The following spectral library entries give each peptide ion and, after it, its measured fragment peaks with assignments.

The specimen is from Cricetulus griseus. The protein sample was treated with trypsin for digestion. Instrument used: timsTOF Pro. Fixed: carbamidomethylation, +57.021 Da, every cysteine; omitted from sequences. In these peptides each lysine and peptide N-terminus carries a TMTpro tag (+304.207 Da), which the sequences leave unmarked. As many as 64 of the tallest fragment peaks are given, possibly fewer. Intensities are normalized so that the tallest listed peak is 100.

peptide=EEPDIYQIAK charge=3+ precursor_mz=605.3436
119.050 18.8
120.072 2.5
136.076 100.0 (immonium Y)
138.082 2.7
147.049 2.0
155.083 1.8
164.042 1.8
169.125 3.9
183.117 1.3
196.146 4.4
201.130 2.2
205.104 1.5
209.096 1.6
213.087 2.3
224.139 1.7
251.248 56.9
255.250 75.7
257.256 71.6
259.262 66.8
263.276 70.9
265.284 72.4
267.290 72.6
273.152 3.2
292.165 1.8
298.175 1.5
305.217 3.0
345.298 2.3
357.164 1.4
361.184 5.1
388.185 2.4
409.223 1.2
433.260 2.1
434.259 9.1 (b1+)
451.317 13.4 (y1+)
520.322 1.5 (y6++)
522.357 33.1 (y2+)
535.304 4.2 (a2+)
536.327 1.2
562.288 1.3
563.301 31.2 (b2+)
565.314 1.8
592.342 2.0
609.365 1.2
635.435 13.8 (y3+)
636.369 1.5
692.422 1.4
703.394 5.0
746.476 4.7 (y4-NH3+)
747.469 1.4
757.365 1.2 (b4-H2O+)
758.348 2.6
763.495 2.1 (y4+)
774.373 5.1
775.378 89.4 (b4+)
776.613 1.4
782.476 1.2
785.900 1.3
793.431 1.1
860.463 7.5 (a5+)
887.459 1.9
888.466 31.4 (b5+)
948.554 1.3
1051.530 3.4 (b6+)
1210.627 2.6
Confidence: 99%

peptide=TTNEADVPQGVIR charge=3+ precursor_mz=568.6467
110.060 7.5
116.073 7.0
136.039 6.0
155.090 8.3
157.075 8.2
159.111 5.5
169.062 5.4
198.127 9.5
199.086 5.8
203.108 4.0
223.159 6.5
226.116 15.8
229.165 27.4
253.242 66.7
257.252 69.1
259.262 94.1
261.270 75.2
265.281 58.8
271.177 4.1 (y2-NH3+)
277.146 4.4
279.137 4.5
281.130 15.2
283.143 9.9
285.165 8.0
291.160 9.1
305.219 5.0
311.216 13.5
315.176 20.7
335.166 6.5
347.174 5.7
349.232 15.8
354.221 7.7
371.179 10.0
378.267 4.4 (a1+)
382.210 9.3 (internal VPQG)
388.272 4.4
406.262 17.2 (b1+)
444.295 16.7 (y4+)
463.285 6.5
489.300 12.0 (b2-H2O+)
507.310 27.0 (b2+)
508.327 14.5
524.336 4.3
537.323 3.8
555.329 8.1 (y5-NH3+)
572.351 26.3 (y5+)
593.356 13.6 (a3+)
595.375 12.1
603.346 4.5 (b3-H2O+)
609.370 4.1
620.351 4.3
621.352 47.9 (b3+)
652.379 13.7 (y6-NH3+)
669.402 100.0 (y6+)
715.407 4.7
716.414 4.9
722.401 5.0 (a4+)
733.363 7.2 (b4-NH3+)
739.488 4.7
750.395 20.9 (b4+)
768.471 17.0 (y7+)
821.433 4.8 (b5+)
883.501 18.6 (y8+)
936.463 21.4 (b6+)
Confidence: 99%